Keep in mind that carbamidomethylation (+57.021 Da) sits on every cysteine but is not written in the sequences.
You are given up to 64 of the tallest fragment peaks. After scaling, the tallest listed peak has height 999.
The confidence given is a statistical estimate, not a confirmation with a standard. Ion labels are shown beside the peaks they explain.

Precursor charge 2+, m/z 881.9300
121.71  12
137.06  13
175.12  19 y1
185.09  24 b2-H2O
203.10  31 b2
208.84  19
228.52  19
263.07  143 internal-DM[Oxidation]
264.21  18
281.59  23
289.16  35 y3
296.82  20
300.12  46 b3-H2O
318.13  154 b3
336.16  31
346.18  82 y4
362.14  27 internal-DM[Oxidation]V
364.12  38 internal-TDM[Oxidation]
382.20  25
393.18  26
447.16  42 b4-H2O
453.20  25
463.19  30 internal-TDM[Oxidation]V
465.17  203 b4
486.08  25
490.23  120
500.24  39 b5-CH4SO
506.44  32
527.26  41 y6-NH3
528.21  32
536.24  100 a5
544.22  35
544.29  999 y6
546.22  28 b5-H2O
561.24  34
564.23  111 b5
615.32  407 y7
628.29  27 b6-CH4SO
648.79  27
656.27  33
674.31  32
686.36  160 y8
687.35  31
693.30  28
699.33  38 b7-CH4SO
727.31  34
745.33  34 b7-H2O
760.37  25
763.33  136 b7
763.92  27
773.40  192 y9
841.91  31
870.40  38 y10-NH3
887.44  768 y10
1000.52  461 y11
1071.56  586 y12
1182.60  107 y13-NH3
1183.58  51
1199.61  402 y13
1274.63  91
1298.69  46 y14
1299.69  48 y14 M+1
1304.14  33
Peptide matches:
1) TTDM[Oxidation]VQAINSAAPTGGGR | 0.99
Theoretical neutral mass: 1761.8316 Da
Error: +7.9 ppm
Bond coverage: 14 of 17
Protein match: SPARC-related modular calcium-binding protein 1 (SMOC1, Q9H4F8)
Residues: 332-349
Species: Homo sapiens
Observed mass: 1761.845 Da

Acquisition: organism=Homo sapiens. Ions fragmented via HCD.